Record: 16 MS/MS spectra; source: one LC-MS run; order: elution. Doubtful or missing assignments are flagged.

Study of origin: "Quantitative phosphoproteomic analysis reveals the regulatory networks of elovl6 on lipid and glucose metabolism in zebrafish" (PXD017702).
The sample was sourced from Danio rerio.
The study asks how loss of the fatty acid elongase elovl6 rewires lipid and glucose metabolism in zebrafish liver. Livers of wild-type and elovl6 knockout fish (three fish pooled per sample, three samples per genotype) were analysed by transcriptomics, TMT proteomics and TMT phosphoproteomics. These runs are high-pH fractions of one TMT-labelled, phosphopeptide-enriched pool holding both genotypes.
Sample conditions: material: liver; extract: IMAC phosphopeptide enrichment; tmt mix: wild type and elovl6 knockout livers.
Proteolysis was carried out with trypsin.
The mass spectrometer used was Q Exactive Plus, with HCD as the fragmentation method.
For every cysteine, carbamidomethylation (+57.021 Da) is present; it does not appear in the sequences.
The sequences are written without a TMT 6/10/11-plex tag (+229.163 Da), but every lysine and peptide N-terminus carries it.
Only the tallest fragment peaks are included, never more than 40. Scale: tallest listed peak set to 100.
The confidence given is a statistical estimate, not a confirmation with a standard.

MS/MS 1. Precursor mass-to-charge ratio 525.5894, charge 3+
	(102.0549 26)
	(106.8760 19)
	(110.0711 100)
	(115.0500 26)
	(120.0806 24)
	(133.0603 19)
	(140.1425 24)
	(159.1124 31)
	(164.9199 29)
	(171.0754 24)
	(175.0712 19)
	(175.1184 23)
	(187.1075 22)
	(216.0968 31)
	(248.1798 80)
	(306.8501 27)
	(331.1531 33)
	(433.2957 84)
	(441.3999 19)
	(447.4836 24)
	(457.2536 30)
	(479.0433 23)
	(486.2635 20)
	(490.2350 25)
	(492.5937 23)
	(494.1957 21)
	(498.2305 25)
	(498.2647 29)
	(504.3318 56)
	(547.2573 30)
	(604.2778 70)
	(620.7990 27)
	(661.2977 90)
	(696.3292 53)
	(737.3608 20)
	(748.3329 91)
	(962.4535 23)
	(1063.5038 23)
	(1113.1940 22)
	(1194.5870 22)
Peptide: unassigned
Measured neutral mass: 1573.746 Da

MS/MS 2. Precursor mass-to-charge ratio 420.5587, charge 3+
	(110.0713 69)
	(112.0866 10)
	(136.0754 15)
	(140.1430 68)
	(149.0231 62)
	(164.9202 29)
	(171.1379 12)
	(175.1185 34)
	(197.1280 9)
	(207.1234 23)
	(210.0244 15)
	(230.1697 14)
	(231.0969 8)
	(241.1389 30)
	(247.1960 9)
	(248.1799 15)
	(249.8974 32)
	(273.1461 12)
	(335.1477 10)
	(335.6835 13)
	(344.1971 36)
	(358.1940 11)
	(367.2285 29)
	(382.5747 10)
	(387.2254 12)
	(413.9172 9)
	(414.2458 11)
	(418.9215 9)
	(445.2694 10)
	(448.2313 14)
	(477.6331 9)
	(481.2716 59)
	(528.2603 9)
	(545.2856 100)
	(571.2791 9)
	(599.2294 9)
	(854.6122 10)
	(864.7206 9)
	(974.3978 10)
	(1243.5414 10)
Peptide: HNPHPLCR (prob. 0.95)
Modified residues: only the fixed ones; Measured neutral mass: 1258.654 Da; Order taken from the database: P3-H4
Assignments:
- y1, 175.12
- y2, 335.15
- y3, 448.23
- y4, 545.29
- y4(2+), 273.15
- b1, 367.23
- b2, 481.27
- b2(2+), 241.14
- b4(2+), 358.19
- y4-NH3, 528.26
- imm(H), 110.07
- imm(R-NH3), 112.09
- tag ion, 230.17

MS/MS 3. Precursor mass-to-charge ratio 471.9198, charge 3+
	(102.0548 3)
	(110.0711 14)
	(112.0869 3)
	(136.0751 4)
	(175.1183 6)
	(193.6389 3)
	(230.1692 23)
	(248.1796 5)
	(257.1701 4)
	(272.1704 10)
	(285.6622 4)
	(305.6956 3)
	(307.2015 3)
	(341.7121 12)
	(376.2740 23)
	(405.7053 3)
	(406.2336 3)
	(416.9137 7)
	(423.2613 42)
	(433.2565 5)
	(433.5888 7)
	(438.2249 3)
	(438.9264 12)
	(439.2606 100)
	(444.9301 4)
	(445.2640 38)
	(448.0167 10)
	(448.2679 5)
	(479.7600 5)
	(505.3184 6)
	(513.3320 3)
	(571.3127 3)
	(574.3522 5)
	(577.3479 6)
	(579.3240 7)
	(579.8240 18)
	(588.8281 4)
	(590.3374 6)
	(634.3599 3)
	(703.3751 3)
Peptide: RVQS(ph)EEK (prob. 0.45); else none of these (prob. 0.55)
Measured neutral mass: 1412.738 Da
Assignments:
- y1, 376.27
- y2, 505.32
- y3, 634.36
- b1(2+), 193.64
- b3(2+), 307.20
- y4-H3PO4, 703.38
- b4-H3PO4(2+), 341.71
- b5-H3PO4(2+), 406.23
- p-H3PO4(3+), 439.26
- imm(E), 102.05
- imm(R-NH3), 112.09
- tag ion, 230.17

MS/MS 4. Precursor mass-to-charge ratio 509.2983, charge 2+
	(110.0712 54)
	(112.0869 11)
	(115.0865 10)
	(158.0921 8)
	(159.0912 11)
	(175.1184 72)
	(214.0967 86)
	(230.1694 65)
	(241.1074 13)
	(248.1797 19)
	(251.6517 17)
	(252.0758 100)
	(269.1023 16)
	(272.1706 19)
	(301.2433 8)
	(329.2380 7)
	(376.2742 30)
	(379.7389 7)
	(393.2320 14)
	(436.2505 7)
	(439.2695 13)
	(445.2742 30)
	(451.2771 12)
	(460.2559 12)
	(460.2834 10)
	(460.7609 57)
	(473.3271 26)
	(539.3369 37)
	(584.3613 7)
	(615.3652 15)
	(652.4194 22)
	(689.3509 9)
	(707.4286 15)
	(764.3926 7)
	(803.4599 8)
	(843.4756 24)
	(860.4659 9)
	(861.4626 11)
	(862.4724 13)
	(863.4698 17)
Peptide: no peptide assigned
Measured neutral mass: 1016.582 Da

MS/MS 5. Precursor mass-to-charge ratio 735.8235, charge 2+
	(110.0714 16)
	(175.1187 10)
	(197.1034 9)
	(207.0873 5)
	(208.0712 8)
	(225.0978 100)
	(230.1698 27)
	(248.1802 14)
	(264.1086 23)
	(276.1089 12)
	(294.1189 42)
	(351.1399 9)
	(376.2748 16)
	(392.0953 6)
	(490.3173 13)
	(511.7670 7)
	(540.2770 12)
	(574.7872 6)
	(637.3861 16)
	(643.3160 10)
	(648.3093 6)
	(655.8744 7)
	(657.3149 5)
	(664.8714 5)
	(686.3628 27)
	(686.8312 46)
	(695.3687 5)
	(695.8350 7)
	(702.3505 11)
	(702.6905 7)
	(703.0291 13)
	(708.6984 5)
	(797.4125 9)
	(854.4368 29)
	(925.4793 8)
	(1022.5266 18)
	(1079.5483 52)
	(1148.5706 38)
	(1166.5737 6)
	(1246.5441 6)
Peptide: no reliable match
Measured neutral mass: 1469.632 Da

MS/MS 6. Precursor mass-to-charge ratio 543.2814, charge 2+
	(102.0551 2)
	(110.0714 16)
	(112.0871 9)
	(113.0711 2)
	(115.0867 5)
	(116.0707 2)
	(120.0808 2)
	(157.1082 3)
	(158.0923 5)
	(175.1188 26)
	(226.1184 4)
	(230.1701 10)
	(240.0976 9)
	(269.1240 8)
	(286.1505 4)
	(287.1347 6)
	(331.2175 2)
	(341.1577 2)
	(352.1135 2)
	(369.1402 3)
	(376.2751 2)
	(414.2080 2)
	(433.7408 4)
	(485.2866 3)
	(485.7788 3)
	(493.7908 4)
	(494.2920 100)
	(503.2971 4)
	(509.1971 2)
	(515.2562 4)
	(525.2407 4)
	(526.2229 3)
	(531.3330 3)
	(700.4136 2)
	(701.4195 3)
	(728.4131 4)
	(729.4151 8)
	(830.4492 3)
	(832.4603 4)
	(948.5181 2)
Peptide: unassigned
Measured neutral mass: 1084.548 Da

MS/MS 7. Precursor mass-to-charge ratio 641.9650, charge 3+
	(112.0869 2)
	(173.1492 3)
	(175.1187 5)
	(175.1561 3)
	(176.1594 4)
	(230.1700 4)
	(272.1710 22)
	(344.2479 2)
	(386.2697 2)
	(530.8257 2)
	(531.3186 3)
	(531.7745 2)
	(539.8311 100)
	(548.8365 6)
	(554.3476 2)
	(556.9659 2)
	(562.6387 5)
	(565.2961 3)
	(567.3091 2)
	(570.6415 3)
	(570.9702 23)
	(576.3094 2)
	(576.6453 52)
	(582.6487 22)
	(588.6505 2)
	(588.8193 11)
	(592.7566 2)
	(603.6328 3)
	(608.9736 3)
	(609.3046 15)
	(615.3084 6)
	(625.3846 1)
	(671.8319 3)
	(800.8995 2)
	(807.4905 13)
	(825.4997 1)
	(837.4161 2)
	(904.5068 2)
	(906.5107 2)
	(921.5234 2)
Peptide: RPNS(ph)S(ph)RFSLSNNR (prob. 0.40); else RPNS(ph)SRFSLS(ph)NNR (prob. 0.10); else RPNS(ph)SRFS(ph)LSNNR (prob. 0.05); else none of these (prob. 0.45)
Measured neutral mass: 1922.873 Da
Assignments for the first candidate:
- y1, 175.12
- y7, 837.42
- b1, 386.27
- y9-H3PO4(2+), 531.77
- p-H3PO4(3+), 609.30
- imm(R-NH3), 112.09
- tag ion, 230.17

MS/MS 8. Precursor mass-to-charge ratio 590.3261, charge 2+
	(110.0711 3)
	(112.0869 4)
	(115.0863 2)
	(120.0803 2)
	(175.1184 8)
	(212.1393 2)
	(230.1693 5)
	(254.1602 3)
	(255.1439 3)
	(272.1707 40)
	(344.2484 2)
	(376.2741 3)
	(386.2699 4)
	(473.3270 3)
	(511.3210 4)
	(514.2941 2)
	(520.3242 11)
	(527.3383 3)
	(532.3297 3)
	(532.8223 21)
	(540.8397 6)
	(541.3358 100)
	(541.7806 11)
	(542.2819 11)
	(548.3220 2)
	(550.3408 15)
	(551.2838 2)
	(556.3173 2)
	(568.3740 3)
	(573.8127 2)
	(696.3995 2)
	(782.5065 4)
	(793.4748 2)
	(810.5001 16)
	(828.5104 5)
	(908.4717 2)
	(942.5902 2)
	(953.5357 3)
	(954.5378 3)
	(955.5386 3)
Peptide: RDLT(ph)IPR (prob. 0.25); else none of these (prob. 0.75)
Measured neutral mass: 1178.638 Da
Assignments:
- y1, 175.12
- y2, 272.17
- b1, 386.27
- b5, 908.47
- y2-H2O, 254.16
- y2-NH3, 255.14
- y6-H3PO4, 696.40
- b5-H3PO4, 810.50
- p-H3PO4(2+), 541.34
- imm(R-NH3), 112.09
- tag ion, 230.17

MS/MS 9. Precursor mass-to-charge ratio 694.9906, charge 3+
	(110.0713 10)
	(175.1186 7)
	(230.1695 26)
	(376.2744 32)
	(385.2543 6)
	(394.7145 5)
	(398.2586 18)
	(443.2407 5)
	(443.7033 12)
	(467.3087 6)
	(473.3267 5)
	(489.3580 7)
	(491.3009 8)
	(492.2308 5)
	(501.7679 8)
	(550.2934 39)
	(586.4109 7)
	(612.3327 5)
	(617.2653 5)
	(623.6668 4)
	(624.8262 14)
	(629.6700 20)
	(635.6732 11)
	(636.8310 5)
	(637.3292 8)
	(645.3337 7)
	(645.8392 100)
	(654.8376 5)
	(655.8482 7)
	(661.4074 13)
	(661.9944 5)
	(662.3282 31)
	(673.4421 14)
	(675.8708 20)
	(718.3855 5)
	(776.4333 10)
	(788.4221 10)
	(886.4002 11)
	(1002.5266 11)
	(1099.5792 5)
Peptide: unknown
Measured neutral mass: 2081.950 Da

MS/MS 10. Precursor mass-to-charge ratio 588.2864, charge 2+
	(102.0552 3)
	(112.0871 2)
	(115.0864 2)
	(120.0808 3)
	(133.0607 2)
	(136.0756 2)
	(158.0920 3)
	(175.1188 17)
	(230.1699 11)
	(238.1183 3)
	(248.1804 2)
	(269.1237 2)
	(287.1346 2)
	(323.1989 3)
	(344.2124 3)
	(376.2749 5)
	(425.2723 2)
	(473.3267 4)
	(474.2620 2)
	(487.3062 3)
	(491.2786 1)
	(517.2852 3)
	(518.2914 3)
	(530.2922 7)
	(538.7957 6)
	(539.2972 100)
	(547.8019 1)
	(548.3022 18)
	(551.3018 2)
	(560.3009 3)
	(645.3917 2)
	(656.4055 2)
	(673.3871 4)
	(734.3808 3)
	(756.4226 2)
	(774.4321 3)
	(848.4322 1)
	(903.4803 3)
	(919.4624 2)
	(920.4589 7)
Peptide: NFS(ph)LTER (prob. 0.70); else none of these (prob. 0.30)
Measured neutral mass: 1174.558 Da
Assignments:
- y1, 175.12
- y4, 518.29
- b1, 344.21
- b2, 491.28
- y1-NH3, 158.09
- y2-NH3, 287.13
- y6-H3PO4, 734.38
- b2-NH3, 474.26
- b3-H3PO4, 560.30
- b4-H3PO4, 673.39
- b5-H3PO4, 774.43
- b6-H3PO4, 903.48
- p-H3PO4(2+), 539.30
- imm(E), 102.06
- imm(R-NH3), 112.09
- imm(F), 120.08
- tag ion, 230.17

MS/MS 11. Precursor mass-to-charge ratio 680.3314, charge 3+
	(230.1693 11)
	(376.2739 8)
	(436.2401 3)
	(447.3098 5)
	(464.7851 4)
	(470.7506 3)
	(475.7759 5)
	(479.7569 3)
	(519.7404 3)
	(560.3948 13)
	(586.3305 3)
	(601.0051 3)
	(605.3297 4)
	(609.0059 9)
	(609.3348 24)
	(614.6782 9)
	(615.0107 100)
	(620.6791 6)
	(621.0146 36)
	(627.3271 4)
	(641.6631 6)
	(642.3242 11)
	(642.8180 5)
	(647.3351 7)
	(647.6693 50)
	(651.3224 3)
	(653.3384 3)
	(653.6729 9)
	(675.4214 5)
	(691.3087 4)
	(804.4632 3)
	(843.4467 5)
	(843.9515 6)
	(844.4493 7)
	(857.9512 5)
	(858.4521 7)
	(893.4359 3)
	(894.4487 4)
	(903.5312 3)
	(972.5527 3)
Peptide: RMS(ph)ERS(ph)VEDLAK (prob. 0.99)
Modified residues: phosphorylation on S3 and phosphorylation on S6; Measured neutral mass: 2037.972 Da; Order taken from the database: R1-S6
Assignments:
- y1, 376.27
- y2, 447.31
- y3, 560.39
- y4, 675.42
- y5, 804.46
- y6, 903.53
- y7-H3PO4, 972.55
- b3-H3PO4, 586.33
- b5-H3PO4(2+), 436.24
- b6-H3PO4(2+), 519.74
- b9-H3PO4(2+), 691.31
- p-H3PO4(3+), 647.67
- tag ion, 230.17

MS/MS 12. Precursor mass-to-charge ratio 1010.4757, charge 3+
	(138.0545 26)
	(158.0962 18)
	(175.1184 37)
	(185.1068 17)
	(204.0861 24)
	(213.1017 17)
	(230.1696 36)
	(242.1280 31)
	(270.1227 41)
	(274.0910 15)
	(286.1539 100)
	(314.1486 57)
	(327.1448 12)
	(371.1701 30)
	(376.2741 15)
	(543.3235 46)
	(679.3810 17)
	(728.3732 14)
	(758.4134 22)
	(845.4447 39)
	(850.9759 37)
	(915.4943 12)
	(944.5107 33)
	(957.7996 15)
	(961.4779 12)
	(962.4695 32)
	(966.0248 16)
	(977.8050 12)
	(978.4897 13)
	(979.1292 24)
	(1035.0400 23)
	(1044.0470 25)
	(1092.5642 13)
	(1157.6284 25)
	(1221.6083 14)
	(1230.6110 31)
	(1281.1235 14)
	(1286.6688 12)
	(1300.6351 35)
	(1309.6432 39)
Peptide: unidentified
Measured neutral mass: 3028.405 Da

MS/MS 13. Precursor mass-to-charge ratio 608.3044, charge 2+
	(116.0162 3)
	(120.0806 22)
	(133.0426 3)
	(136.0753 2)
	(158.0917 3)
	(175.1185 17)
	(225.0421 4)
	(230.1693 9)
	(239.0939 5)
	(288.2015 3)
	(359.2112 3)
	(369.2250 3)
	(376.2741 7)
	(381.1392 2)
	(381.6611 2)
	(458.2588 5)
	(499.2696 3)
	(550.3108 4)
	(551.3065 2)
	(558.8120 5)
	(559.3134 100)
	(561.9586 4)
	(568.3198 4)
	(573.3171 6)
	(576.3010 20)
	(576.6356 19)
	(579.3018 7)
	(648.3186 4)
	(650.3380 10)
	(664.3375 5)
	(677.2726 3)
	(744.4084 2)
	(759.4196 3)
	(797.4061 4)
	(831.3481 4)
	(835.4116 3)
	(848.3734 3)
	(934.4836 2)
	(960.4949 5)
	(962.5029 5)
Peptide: EMGTIS(ph)LR (prob. 0.60); else none of these (prob. 0.40)
Measured neutral mass: 1214.594 Da
Assignments:
- y1, 175.12
- y2, 288.20
- b1, 359.21
- b4, 648.32
- y1-NH3, 158.09
- y7-H3PO4, 759.42
- p-H3PO4(2+), 559.31
- tag ion, 230.17

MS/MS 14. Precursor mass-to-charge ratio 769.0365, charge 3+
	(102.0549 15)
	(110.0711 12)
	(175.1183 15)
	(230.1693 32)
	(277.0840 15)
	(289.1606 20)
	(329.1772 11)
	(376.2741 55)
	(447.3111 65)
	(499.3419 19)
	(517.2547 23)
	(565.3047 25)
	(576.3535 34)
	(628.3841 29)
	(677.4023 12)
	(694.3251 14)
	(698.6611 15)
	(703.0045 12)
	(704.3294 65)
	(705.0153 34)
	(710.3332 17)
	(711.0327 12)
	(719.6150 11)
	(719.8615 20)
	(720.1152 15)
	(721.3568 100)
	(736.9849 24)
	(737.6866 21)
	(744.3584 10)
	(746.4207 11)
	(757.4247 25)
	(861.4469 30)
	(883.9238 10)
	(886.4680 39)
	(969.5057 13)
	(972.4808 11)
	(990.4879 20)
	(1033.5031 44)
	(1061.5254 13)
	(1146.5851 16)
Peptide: LSQLT(ph)HM(ox)PLESS(ph)EAK (prob. 0.15); else LSQLT(ph)HM(ox)PLES(ph)SEAK (prob. 0.10); else LS(ph)QLTHM(ox)PLESS(ph)EAK (prob. 0.10); else LS(ph)QLTHM(ox)PLES(ph)SEAK (prob. 0.05); else none of these (prob. 0.60)
Measured neutral mass: 2304.088 Da
Assignments for the first candidate:
- y1, 376.27
- y2, 447.31
- y3, 576.35
- y6-H3PO4, 861.45
- b6-NH3, 972.48
- imm(E), 102.05
- imm(H), 110.07
- tag ion, 230.17

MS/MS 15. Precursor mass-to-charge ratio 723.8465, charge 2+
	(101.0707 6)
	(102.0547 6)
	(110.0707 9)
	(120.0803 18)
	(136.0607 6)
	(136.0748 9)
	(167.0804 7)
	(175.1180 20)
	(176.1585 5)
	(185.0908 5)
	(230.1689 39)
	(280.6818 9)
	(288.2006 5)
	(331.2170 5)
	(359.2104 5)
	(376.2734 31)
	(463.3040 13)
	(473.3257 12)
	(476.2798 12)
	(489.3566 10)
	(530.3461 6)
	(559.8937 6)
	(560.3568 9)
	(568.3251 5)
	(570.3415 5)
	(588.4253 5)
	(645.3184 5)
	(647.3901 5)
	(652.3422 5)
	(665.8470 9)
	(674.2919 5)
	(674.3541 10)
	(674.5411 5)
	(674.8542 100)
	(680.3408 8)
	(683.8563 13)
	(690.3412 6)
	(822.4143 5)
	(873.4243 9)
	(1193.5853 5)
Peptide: GS(ph)MASLDSTLR (prob. 0.35); else DTAYS(ph)QLSPR (prob. 0.10); else none of these (prob. 0.55)
Measured neutral mass: 1445.678 Da
Assignments for the first candidate:
- y1, 175.12
- y2, 288.20
- y4, 476.28
- b5-H3PO4, 645.32
- b7-H3PO4, 873.42
- p-H3PO4(2+), 674.85
- tag ion, 230.17

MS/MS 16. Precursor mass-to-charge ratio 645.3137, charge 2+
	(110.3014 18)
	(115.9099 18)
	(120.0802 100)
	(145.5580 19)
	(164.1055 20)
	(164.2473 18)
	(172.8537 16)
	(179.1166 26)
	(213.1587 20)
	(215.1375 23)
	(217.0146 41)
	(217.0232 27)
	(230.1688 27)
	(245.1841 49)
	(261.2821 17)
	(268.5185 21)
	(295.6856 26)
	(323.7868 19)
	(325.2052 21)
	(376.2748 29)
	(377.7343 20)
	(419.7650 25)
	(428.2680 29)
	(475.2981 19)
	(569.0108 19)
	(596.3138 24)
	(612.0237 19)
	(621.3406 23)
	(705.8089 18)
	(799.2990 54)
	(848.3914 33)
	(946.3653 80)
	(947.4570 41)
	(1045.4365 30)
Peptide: no reliable match
Measured neutral mass: 1288.613 Da